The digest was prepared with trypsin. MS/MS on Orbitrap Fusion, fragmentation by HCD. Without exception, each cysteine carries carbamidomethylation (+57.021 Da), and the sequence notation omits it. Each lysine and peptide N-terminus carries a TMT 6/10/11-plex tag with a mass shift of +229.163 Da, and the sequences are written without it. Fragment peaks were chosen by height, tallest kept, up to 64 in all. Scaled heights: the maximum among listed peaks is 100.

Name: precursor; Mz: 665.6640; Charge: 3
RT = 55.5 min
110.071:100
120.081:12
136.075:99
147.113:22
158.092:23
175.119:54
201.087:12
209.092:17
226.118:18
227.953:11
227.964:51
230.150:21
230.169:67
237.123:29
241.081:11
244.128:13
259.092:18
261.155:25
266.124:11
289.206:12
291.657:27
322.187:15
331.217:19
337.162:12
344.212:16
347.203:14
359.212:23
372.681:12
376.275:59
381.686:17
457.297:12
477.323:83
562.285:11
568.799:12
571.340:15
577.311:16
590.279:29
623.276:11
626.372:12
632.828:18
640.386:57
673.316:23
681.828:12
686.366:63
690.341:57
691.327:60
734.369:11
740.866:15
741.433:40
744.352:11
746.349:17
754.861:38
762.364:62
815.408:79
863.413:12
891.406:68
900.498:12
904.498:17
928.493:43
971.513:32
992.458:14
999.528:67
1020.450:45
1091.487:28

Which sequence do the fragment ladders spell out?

The precursor appears at m/z 665.6640 with charge 3+; its neutral mass is 1993.970 Da.

From a start of water plus a proton (19.018), the y ions read from the C-terminal end:
y1 376.275: +357.257 = K(+229.16)
y2 477.323: +101.048 = T
y3 640.386: +163.063 = Y
y4 741.433: +101.047 = T
y5 904.498: +163.065 = Y
From the final y ion to the full peptide (MH+): 1090.48 = an unassigned stretch

b series, N-terminal end first, starting from the mass of a proton (1.007):
b(n) 590.279: +589.272 = an unassigned stretch
b(n) 691.327: +101.048 = T
b(n) 762.364: +71.037 = A
b(n) 891.406: +129.042 = E
b(n) 1020.450: +129.044 = E
b(n) 1091.487: +71.037 = A

What the steps support is [gap 589.272]TAEEAYTYTK; they leave the rest open.

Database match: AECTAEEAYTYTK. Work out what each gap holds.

[+229.1629]-AEC[+57.0215] weighs 589.273, for the gap of 589.272.
Total: 1993.971 Da calculated, 1993.970 Da from the precursor.

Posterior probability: 98%
Marked peaks: [(136.075, "imm Y"), (477.323, "y2"), (891.406, "b6"), (230.169, "intact tag"), (762.364, "b5"), (691.327, "b4"), (376.275, "y1"), (640.386, "y3"), (1020.450, "b7"), (741.433, "y4"), (590.279, "b3"), (1091.487, "b8"), (673.316, "b4-H2O"), (904.498, "y5"), (992.458, "a7"), (863.413, "a6"), (734.369, "a5"), (562.285, "a3"), (744.352, "b5-H2O")]